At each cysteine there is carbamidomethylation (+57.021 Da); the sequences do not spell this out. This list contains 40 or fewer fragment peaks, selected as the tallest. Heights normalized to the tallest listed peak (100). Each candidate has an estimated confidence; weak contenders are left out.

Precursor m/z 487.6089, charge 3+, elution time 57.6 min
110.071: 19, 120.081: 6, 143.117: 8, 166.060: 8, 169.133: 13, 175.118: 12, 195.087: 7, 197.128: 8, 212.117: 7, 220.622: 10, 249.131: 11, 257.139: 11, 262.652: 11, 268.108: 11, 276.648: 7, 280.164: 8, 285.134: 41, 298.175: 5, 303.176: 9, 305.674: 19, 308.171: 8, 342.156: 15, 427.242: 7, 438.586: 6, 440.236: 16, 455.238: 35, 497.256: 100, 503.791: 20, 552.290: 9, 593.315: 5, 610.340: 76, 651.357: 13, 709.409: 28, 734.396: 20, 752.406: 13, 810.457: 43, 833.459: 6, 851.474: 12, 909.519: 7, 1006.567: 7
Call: FHGLPVTVIGHQR 0.99
Modifications: none | Chemical formula: C67H105N21O16 | Calculated monoisotopic mass: 1459.8048 Da | Error: +0.0 ppm | Explained intensity: 93% | Organism: Bacillus atrophaeus | Neutral mass: 1459.805 Da
Fragment annotation: 497.256 -> y(4), 610.340 -> y(5), 810.457 -> y(7), 285.134 -> b(2), 455.238 -> b(4), 709.409 -> y(6), 503.791 -> y(9) 2+, 734.396 -> b(7)-H2O, 305.674 -> y(5) 2+, 110.071 -> imm(H), 440.236 -> y(3), 342.156 -> b(3), 651.357 -> b(6), 752.406 -> b(7), 169.133 -> internal PV-CO, 175.118 -> y(1), 851.474 -> b(8), 257.139 -> a(2), 249.131 -> y(4) 2+, 220.622 -> y(3) 2+, 552.290 -> b(5), 303.176 -> y(2), 197.128 -> internal PV, 308.171 -> internal HGL, 280.164 -> internal PVT-H2O, 1006.567 -> y(9), 427.242 -> a(4), 195.087 -> internal HG, 276.648 -> b(5) 2+, 909.519 -> y(8), 120.081 -> imm(F), 833.459 -> b(8)-H2O, 438.586 -> y(12) 3+, 298.175 -> internal PVT, 593.315 -> y(5)-NH3

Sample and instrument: In terms of species, the sample is from Bacillus atrophaeus ATCC 9372. Cleavage enzyme: trypsin. Mass spectrometer: Q Exactive HF.